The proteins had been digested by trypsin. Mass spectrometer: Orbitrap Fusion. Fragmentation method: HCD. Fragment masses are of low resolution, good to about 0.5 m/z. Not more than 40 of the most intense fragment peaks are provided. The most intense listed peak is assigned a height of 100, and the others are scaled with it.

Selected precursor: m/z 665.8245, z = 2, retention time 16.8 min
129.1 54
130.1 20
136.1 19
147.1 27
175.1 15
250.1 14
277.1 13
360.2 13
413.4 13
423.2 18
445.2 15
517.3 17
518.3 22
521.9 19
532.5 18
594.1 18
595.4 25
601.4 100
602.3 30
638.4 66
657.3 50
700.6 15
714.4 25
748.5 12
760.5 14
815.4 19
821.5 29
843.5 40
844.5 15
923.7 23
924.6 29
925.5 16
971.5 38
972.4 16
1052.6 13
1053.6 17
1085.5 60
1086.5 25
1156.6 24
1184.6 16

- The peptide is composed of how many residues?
  Peptide length = 11 residues.

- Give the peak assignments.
  147.1 y1 +K; 360.2 y3 +NV; 815.4 y7; 521.9 y9^2+ +RA; 445.2 b3 +(ac)-MDR; 714.4 b6 +APT; 843.5 b7 +E; 971.5 b8 +Q; 1085.5 b9 +N; 1184.6 b10 +V; 129.1 y1-18; 595.4 b5-18; 1156.6 a10; 844.5 b7 M+1; 972.4 b8 M+1; 1086.5 b9 M+1

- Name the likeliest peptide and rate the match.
  - (ac)-MDRAPTEQNVK: 0.99

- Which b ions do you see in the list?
  b3, b6, b7, b8, b9 and b10.